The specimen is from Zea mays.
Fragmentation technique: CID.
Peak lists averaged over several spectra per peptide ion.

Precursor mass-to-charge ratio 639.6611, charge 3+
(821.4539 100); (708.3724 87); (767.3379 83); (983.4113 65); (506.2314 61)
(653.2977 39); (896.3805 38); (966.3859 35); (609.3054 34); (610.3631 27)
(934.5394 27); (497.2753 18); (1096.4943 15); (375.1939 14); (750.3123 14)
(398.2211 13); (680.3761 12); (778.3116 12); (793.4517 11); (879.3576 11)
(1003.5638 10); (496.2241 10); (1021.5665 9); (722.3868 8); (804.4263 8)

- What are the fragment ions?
  y3 at 375.19; y4 at 506.23; y5 at 653.30; y6 at 767.34; y7 at 896.38; y8 at 983.41; y9 at 1096.49; b4 at 496.22; b5 at 609.31; b6 at 708.37; b7 at 821.45; b8 at 934.54; b9 at 1021.57; y6-NH3 at 750.31; y7-NH3 at 879.36; y8-NH3 at 966.39; b7-NH3 at 804.43; b9-H2O at 1003.56; a6 at 680.38; a7 at 793.45; int. HFLV at 497.28

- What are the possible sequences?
  NPHFLVLLSENFMEAR
Confidence: near certain, 99%